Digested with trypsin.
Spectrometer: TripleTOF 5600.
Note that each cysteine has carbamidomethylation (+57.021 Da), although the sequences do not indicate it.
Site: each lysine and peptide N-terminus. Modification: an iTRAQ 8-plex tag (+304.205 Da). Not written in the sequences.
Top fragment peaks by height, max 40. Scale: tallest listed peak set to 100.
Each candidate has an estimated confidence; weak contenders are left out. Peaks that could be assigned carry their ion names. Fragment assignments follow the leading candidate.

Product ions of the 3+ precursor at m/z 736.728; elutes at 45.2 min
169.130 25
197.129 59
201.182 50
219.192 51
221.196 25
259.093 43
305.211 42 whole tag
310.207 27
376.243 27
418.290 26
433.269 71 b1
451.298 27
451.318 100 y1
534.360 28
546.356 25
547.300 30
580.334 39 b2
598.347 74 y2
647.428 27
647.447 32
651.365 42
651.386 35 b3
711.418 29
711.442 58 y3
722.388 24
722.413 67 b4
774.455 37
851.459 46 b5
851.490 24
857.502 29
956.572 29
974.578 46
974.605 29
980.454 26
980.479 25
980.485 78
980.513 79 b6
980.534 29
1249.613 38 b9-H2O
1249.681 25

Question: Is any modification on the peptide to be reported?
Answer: Yes. Mods: oxidation on M13.

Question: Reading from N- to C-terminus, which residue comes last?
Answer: Lysine, written K.

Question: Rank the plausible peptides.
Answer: QFAAEEISSMVLM[Oxidation]K
Confidence: 99%
Close rivals: n/a

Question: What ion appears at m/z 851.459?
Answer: What appears at m/z 851.459 is b5, namely the first 5 residues (QFAAE), charge 1+.